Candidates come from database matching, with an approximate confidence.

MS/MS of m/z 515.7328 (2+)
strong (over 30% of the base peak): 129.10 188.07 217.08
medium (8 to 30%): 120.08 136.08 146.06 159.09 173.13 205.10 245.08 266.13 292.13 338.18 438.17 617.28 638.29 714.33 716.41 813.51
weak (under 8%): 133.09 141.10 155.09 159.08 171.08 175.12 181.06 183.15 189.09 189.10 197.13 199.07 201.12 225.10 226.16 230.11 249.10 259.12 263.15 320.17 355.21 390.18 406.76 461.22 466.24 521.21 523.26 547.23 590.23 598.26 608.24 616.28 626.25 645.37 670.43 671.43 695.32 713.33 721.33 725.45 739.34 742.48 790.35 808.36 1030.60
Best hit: TVHQGDTSW (very strong, 99%)
Mods: none | Intensity explained: 24% | Backbone bonds with an ion: 7 of 8 | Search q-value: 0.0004 | From protein: Cdc42 effector protein 3 (CDC42EP3, Q9UKI2) | Location: 164-172 | Order not fixed by the main ion series: T1-V2
Assigned peaks: 159.09 immonium W, 205.10 y1, 338.18 b3, 173.13 a2, 438.17 int. HQGD, 638.29 b6, 292.13 y2, 466.24 b4, 721.33 b7-18, 808.36 b8-18, 739.34 b7, 320.17 b3-18, 201.12 b2, 523.26 b5

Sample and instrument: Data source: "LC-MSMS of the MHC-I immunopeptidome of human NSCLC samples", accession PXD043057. The specimen is from Homo sapiens. Sample details: material: lung tumor tissue; clinical group: non-small cell lung carcinoma; extract: MHC class I immunoprecipitation (W6/32), eluted peptides. Keep in mind that nobody digested this sample with a protease before measuring it. Acquisition instrument: orbitrap.